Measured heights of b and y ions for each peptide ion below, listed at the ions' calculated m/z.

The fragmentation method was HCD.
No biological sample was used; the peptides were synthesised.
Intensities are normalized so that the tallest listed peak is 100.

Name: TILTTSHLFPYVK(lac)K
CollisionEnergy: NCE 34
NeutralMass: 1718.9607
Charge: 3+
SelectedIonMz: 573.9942
mz_values: [147.11, 215.14, 328.22, 347.23, 353.71, 427.24, 446.30, 552.32, 595.83, 609.36, 646.36, 696.88, 706.41, 753.42, 754.41, 787.43, 853.48, 867.49, 966.57, 1103.62, 1190.66, 1291.70]
intensity_values: [44, 84, 5, 100, 5, 5, 20, 20, 11, 14, 9, 28, 85, 58, 20, 8, 63, 6, 32, 13, 8, 9]
ion: ["y1", "b2", "b3", "y2", "y5 2+", "y6 2+", "y3", "y8 2+", "y9 2+", "y4", "y10 2+", "y11 2+", "y5", "y12 2+", "b7", "b13 2+", "y6", "b8", "y7", "y8", "y9", "y10"]

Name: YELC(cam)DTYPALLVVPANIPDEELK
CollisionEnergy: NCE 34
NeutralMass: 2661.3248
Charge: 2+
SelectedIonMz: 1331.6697
mz_values: [147.11, 293.11, 406.20, 518.28, 730.36, 782.30, 957.49, 1125.58, 1224.65, 1436.80, 1717.97]
intensity_values: [9, 16, 17, 16, 100, 15, 12, 91, 29, 13, 21]
ion: ["y1", "b2", "b3", "y4", "y6", "b6", "y8", "y10", "y11", "y13", "y16"]

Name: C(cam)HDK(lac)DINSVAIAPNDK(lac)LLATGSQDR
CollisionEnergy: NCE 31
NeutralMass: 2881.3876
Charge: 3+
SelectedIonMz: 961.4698
mz_values: [175.12, 290.15, 562.26, 663.31, 698.83, 734.34, 743.88, 779.40, 841.35, 847.43, 871.46, 955.39, 960.51, 961.95, 1042.43, 1075.03, 1160.63, 1233.10, 1389.70, 1486.75, 1557.79, 1670.87]
intensity_values: [21, 6, 61, 30, 12, 20, 31, 8, 10, 35, 1, 6, 100, 5, 1, 2, 4, 1, 3, 36, 16, 1]
ion: ["y1", "y2", "y5", "y6", "b12 2+", "y7", "y13 2+", "y14 2+", "b6", "y8", "y16 2+", "b7", "y9", "b16 2+", "b8", "b18 2+", "y10", "b22 2+", "y12", "y13", "y14", "y15"]

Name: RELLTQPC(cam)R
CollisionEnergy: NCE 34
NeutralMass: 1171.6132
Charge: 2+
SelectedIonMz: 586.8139
mz_values: [175.12, 286.15, 335.15, 432.20, 512.32, 613.37, 661.31, 741.43, 774.39, 887.48, 998.51, 1016.52]
intensity_values: [100, 9, 8, 15, 9, 13, 13, 64, 32, 33, 27, 57]
ion: ["y1", "b2", "y2", "y3", "b4", "b5", "y5", "b6", "y6", "y7", "b8", "y8"]

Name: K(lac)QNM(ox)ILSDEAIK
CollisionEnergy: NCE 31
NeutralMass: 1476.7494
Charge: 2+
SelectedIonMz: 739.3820
mz_values: [147.11, 260.20, 329.18, 331.23, 443.22, 460.28, 518.27, 574.27, 590.26, 609.79, 662.34, 703.34, 775.42, 816.43, 888.50, 903.46, 1035.54, 1149.58, 1218.57]
intensity_values: [92, 12, 100, 22, 22, 14, 3, 6, 27, 2, 63, 6, 34, 17, 44, 18, 8, 65, 7]
ion: ["y1", "y2", "b2", "y3", "b3", "y4", "y9 2+", "b9 2+", "b4", "b10 2+", "y6", "b5", "y7", "b6", "y8", "b7", "y9", "y10", "b10"]

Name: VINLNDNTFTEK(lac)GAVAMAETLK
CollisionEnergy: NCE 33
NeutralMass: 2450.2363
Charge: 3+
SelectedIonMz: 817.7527
mz_values: [147.11, 213.16, 260.20, 327.20, 361.24, 692.36, 763.40, 862.47, 990.53, 1006.49, 1176.59, 1190.64]
intensity_values: [65, 26, 16, 30, 18, 23, 45, 29, 68, 100, 42, 20]
ion: ["y1", "b2", "y2", "b3", "y3", "y6", "y7", "y8", "y10", "y18 2+", "y21 2+", "y11"]

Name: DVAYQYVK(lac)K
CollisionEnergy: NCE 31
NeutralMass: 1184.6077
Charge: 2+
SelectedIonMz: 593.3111
mz_values: [147.11, 215.10, 286.14, 347.23, 369.21, 446.30, 449.20, 450.74, 486.26, 535.80, 577.26, 609.36, 737.42, 740.33, 839.39, 900.48, 971.52, 1039.51, 1070.59]
intensity_values: [18, 100, 46, 56, 1, 22, 3, 4, 1, 1, 1, 38, 31, 2, 1, 36, 46, 1, 1]
ion: ["y1", "b2", "b3", "y2", "y5 2+", "y3", "b4", "y6 2+", "y7 2+", "y8 2+", "b5", "y4", "y5", "b6", "b7", "y6", "y7", "b8", "y8"]

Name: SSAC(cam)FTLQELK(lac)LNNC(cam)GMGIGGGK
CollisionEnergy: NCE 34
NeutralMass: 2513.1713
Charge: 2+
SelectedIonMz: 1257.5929
mz_values: [204.13, 261.16, 318.18, 431.26, 488.28, 619.32, 676.34]
intensity_values: [28, 26, 100, 18, 60, 18, 48]
ion: ["y2", "y3", "y4", "y5", "y6", "y7", "y8"]

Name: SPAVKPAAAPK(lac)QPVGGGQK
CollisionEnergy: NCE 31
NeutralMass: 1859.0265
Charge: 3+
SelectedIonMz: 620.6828
mz_values: [147.11, 185.09, 195.11, 242.15, 256.13, 275.17, 321.68, 326.19, 332.19, 355.20, 361.71, 389.21, 397.23, 445.76, 446.24, 483.29, 534.30, 545.30, 545.82, 580.35, 609.85, 642.36, 651.38, 658.37, 689.38, 722.42, 736.42, 770.42, 793.46, 802.96, 838.48, 890.51, 970.53, 1067.58, 1090.63, 1138.62, 1218.68]
intensity_values: [8, 6, 1, 1, 13, 1, 15, 1, 6, 15, 5, 4, 6, 2, 23, 6, 49, 5, 6, 2, 1, 100, 2, 2, 1, 17, 5, 12, 59, 2, 1, 2, 5, 13, 5, 1, 4]
ion: ["y1", "b2", "y4 2+", "b5 2+", "b3", "y2", "y7 2+", "b7 2+", "y3", "b4", "b8 2+", "y4", "b9 2+", "b10 2+", "y5", "b5", "y10 2+", "y6", "b11 2+", "b6", "b12 2+", "y7", "b7", "b13 2+", "y14 2+", "b8", "b15 2+", "y8", "b9", "y16 2+", "y17 2+", "b10", "y9", "y10", "b11", "y11", "b12"]

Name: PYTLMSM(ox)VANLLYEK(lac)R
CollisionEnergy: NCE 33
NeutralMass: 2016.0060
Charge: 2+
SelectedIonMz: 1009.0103
mz_values: [175.12, 261.12, 362.17, 375.24, 475.26, 504.28, 589.33, 606.30, 667.34, 693.33, 780.43, 893.51, 1007.55, 1010.47, 1078.59, 1177.66, 1411.72, 1542.77]
intensity_values: [62, 63, 100, 40, 24, 19, 64, 8, 39, 6, 22, 8, 28, 27, 71, 30, 27, 13]
ion: ["y1", "b2", "b3", "y2", "b4", "y3", "y9 2+", "b5", "y4", "b6", "y5", "y6", "y7", "b9", "y8", "y9", "y11", "y12"]

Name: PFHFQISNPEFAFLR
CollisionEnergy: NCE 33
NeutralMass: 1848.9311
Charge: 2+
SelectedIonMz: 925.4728
mz_values: [175.12, 382.19, 657.31, 803.41, 879.47, 1080.55, 1193.63, 1321.69, 1468.76]
intensity_values: [100, 67, 32, 34, 29, 82, 69, 47, 93]
ion: ["y1", "b3", "b5", "y13 2+", "y7", "y9", "y10", "y11", "y12"]

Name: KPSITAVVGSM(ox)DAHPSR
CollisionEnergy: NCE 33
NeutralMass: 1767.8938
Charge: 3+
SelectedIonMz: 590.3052
mz_values: [157.10, 175.12, 226.15, 248.63, 262.15, 284.15, 341.67, 359.20, 415.18, 426.27, 458.70, 487.21, 496.26, 527.32, 536.75, 567.30, 598.36, 621.80, 672.32, 682.33, 697.42, 772.38, 796.49, 820.91, 829.36, 853.51, 916.39, 973.42, 1072.48, 1171.55, 1242.59, 1343.64]
intensity_values: [5, 37, 26, 12, 12, 12, 6, 100, 7, 9, 16, 9, 32, 6, 16, 28, 36, 6, 12, 37, 47, 8, 16, 7, 10, 12, 12, 44, 30, 9, 6, 7]
ion: ["b3 2+", "y1", "b2", "y4 2+", "y2", "y5 2+", "y6 2+", "y3", "y7 2+", "b4", "y8 2+", "y9 2+", "y4", "b5", "y10 2+", "y5", "b6", "y12 2+", "y13 2+", "y6", "b7", "y15 2+", "b8", "y16 2+", "y7", "b9", "y8", "y9", "y10", "y11", "y12", "y13"]

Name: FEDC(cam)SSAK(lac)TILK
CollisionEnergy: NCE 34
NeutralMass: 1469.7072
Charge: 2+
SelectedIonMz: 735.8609
mz_values: [147.11, 260.20, 277.12, 373.24, 373.28, 392.15, 474.33, 674.44, 745.48, 832.51, 919.55]
intensity_values: [33, 41, 89, 2, 19, 53, 51, 44, 42, 67, 100]
ion: ["y1", "y2", "b2", "y6 2+", "y3", "b3", "y4", "y5", "y6", "y7", "y8"]

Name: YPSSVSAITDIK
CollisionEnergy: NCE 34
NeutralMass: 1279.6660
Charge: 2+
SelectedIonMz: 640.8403
mz_values: [147.11, 260.20, 261.12, 348.16, 375.22, 435.19, 467.27, 476.27, 534.26, 559.31, 589.36, 660.39, 692.33, 747.42, 805.41, 846.49, 906.46, 933.53, 1020.56, 1117.61]
intensity_values: [41, 57, 28, 8, 11, 6, 3, 25, 5, 48, 13, 19, 5, 72, 4, 30, 3, 48, 100, 25]
ion: ["y1", "y2", "b2", "b3", "y3", "b4", "y9 2+", "y4", "b5", "y11 2+", "y5", "y6", "b7", "y7", "b8", "y8", "b9", "y9", "y10", "y11"]